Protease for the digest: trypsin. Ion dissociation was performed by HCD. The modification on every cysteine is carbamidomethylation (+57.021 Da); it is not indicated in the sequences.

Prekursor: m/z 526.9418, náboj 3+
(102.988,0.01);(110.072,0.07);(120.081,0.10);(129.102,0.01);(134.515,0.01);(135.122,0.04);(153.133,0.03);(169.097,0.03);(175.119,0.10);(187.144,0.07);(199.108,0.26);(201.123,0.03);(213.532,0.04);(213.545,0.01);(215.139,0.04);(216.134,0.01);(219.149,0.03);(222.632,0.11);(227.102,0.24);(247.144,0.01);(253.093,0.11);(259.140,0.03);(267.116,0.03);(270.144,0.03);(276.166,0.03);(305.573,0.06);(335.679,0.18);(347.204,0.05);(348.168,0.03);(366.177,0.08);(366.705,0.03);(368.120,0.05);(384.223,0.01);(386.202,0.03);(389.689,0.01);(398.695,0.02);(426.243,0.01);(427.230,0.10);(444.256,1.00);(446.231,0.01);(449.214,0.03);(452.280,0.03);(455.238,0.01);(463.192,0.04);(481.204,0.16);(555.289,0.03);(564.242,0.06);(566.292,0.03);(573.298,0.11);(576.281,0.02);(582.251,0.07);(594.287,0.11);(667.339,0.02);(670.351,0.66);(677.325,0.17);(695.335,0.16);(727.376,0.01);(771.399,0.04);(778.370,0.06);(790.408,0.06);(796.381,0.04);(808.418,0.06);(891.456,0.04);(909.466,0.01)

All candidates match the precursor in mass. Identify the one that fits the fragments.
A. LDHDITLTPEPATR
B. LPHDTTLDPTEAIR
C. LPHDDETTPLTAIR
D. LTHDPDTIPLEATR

A, which is LDHDITLTPEPATR.

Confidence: 99%
Fragment assignments: 175.119 is y1+; 276.166 is y2+; 347.204 is y3+; 444.256 is y4+; 222.632 is y4++; 573.298 is y5+; 670.351 is y6+; 335.679 is y6++; 771.399 is y7+; 386.202 is y7++; 366.177 is b3+; 481.204 is b4+; 594.287 is b5+; 695.335 is b6+; 348.168 is b6++; 808.418 is b7+; 909.466 is b8+; 455.238 is b8++; 259.140 is y2-NH3+; 426.243 is y4-H2O+; 427.230 is y4-NH3+; 555.289 is y5-H2O+; 667.339 is y12-NH3++; 463.192 is b4-H2O+; 576.281 is b5-H2O+; 677.325 is b6-H2O+; 790.408 is b7-H2O+; 891.456 is b8-H2O+; 446.231 is b8-H2O++; 201.123 is a2+; 566.292 is a5+; 169.097 is int. PA; 187.144 is int. IT-CO; 199.108 is int. TP; 215.139 is int. IT; 227.102 is int. PE; 253.093 is int. DH; 270.144 is int. PAT; 368.120 is int. DHD; 110.072 is imm(H)